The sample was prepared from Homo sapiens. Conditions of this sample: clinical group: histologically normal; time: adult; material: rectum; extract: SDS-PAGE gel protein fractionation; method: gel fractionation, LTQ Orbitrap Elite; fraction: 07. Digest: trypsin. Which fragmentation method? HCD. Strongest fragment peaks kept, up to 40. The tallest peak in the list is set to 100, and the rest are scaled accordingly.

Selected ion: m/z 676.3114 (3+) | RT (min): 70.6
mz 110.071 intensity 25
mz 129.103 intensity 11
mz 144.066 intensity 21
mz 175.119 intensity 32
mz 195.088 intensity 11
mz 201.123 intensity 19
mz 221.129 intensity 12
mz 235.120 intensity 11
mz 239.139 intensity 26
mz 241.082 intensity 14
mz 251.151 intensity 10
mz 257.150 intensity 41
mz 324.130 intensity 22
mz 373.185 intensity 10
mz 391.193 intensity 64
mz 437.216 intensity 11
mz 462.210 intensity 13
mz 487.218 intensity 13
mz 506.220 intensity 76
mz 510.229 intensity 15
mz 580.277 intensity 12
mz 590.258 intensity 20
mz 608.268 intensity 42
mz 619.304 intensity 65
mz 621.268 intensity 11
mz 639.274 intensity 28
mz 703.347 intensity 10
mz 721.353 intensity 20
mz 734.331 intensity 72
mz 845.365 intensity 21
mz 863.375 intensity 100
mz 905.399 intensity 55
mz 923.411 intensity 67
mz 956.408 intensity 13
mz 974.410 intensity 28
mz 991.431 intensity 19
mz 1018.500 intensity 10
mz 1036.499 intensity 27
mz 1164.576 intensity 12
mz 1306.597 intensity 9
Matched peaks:
- y7, 863.375
- y4, 506.220
- y6, 734.331
- b8, 923.411
- y5, 619.304
- y3, 391.193
- b8-H2O, 905.399
- b5, 608.268
- a2, 257.150
- y1, 175.119
- y8-NH3, 974.410
- b9, 1036.499
- imm(H), 110.071
- internal EGH, 324.130
- y7-H2O, 845.365
- a1, 144.066
- b5-H2O, 590.258
- b6, 721.353
- y8, 991.431
- internal IS, 201.123
- b8++, 462.210
- y8-H2O++, 487.218
- a5, 580.277
- internal LEGH, 437.216
- internal GH, 195.088
- b6-H2O, 703.347
- y3-H2O, 373.185
- internal HI, 251.151
Proposed peptides: {"(ac)-ELEGHISDLQEDLDSER": "99%"}
Elemental formula: C83H131N23O36; Calculated monoisotopic mass: 2025.9127 Da; Bond coverage: 10 of 16; Source protein: Myosin-11 (MYH11, P35749); Order not fixed by the main ion series: E1-H5, S7-D8, S15-E16